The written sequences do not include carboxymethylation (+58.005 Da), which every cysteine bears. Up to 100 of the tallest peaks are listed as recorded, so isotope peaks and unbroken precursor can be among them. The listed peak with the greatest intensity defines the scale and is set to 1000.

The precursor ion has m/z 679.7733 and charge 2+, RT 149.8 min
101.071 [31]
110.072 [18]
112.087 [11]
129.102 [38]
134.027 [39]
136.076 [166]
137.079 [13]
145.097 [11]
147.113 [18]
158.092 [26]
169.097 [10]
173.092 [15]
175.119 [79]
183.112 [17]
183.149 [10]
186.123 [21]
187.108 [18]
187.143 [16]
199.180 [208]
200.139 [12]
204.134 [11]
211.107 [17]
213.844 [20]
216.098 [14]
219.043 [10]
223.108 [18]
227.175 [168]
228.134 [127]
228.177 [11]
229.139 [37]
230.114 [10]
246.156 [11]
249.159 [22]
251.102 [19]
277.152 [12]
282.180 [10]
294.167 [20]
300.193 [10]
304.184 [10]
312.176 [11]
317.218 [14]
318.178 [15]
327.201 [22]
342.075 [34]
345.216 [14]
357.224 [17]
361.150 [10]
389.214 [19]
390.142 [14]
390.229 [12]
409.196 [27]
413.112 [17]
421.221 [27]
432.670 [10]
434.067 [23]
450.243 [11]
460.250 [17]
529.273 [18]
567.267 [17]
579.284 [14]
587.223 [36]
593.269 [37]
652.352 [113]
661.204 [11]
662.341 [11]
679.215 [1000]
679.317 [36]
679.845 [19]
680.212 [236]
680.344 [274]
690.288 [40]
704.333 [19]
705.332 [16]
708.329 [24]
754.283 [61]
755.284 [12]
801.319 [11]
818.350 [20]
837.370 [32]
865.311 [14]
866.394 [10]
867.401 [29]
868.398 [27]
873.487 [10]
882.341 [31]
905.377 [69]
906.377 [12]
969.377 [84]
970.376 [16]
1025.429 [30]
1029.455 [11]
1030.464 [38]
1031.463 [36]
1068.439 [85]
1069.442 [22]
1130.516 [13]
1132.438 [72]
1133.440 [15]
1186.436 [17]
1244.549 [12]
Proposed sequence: ATCGMEEEQFR
P(correct): 90%
Monoisotopic mass: 1357.5279 Da
Matched intensity: 7%
Observed mass: 1357.532 Da
Order taken from the database: A1-T2, G4-M5, Q9-F10
Peaks accounted for:
- 101.07: immonium Q
- 112.09: immonium R-NH3
- 145.10: a2
- 158.09: y1-NH3
- 173.09: b2
- 175.12: y1
- 450.24: y3
- 579.28: y4
- 708.33: y5
- 837.37: y6
- 1025.43: y8
- 1186.44: y9
Likely co-fragmented peptide: INVYYNEAAGNK (2+), giving y1 147.11, b2 228.13, y3 318.18, b3 327.20, y4 389.21, y5 460.25, y8 866.39, y9 1029.46

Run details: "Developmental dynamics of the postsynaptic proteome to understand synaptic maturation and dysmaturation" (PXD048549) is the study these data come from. The study covers Callithrix jacchus and Mus musculus. Sample details: health: normal; time: adult; extract: postsynaptic density fraction. The proteins had been digested by trypsin. Tandem mass spectra were obtained on Q Exactive HF-X by means of HCD fragmentation.